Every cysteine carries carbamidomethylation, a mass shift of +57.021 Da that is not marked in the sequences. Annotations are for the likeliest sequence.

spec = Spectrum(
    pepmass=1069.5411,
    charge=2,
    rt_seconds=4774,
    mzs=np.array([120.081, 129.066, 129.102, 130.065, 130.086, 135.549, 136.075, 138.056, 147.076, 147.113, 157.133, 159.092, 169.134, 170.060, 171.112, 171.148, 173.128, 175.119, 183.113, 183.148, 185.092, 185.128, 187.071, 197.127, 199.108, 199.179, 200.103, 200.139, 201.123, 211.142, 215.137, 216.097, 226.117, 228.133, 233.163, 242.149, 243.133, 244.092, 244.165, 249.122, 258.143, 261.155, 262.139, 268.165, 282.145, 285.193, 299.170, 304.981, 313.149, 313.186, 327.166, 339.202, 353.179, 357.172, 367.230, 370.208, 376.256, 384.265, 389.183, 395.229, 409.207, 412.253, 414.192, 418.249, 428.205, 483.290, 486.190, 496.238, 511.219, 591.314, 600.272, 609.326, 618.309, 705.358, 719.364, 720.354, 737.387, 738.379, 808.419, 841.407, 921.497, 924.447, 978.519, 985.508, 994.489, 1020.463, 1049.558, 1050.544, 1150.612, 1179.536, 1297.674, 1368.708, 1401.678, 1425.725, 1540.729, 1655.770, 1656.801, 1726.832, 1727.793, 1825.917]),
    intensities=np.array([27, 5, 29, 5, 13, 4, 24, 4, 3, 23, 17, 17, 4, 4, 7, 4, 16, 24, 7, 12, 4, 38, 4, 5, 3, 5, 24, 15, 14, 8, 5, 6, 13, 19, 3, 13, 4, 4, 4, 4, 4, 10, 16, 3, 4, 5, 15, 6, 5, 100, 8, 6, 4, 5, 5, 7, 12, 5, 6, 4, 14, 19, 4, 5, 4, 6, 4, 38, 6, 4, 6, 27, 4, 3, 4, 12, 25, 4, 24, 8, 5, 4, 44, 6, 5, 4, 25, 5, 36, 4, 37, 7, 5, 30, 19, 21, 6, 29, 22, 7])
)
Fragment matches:
m/z 147.113: y1 +K
m/z 262.139: y2 +D
m/z 409.207: y3 +F
m/z 496.238: y4 +S
m/z 609.326: y5 +L
m/z 737.387: y6 +Q
m/z 808.419: y7 +A
m/z 921.497: y8 +L
m/z 978.519: y9 +G
m/z 1049.558: y10 +A
m/z 1150.612: y11 +T
m/z 1297.674: y12 +F
m/z 1368.708: y13 +A
m/z 1425.725: y14 +G
m/z 1655.770: y16 +DD
m/z 1726.832: y17 +A
m/z 1825.917: y18 +V
m/z 185.128: b2 +LA
m/z 313.186: b3 +Q
m/z 412.253: b4 +V
m/z 483.290: b5 +A
m/z 841.407: b9
m/z 1401.678: b15
m/z 129.102: y1-H2O
m/z 130.086: y1-NH3
m/z 591.314: y5-H2O
m/z 719.364: y6-H2O
m/z 720.354: y6-NH3
m/z 395.229: b4-NH3
m/z 157.133: a2
m/z 285.193: a3
m/z 129.066: GA internal
m/z 171.112: VA internal
m/z 173.128: LS-CO internal
m/z 183.113: LS-H2O internal
m/z 187.071: AD internal
m/z 200.103: AQ internal
m/z 200.139: QV-CO internal
m/z 201.123: LS internal
m/z 228.133: QV internal
m/z 242.149: QL internal
m/z 244.092: DGA internal
m/z 249.122: FT internal
m/z 299.170: AQV internal
m/z 370.208: AQVA internal
m/z 120.081: imm F
ID: LAQVADDGAFTAGLAQLSFDK
Est. probability: 99%
Modified residues: none
Calculated monoisotopic mass: 2137.0691 Da
Precursor mass error: -0.7 ppm
Backbone bonds with an ion: 18 of 20
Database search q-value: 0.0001
Source protein: HEAT repeat-containing protein 5A (Heatr5a, Q5PRF0)
Position in protein: 881-901
Measured neutral mass: 2137.068 Da
Order taken from the database: L1-A2

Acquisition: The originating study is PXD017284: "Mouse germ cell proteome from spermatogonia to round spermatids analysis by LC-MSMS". organism=Mus musculus. Recorded for this sample: material: male germ cells; fraction: fraction 3. Digestion was done with trypsin. The instrument in this experiment was Q Exactive HF; ions were fragmented by HCD.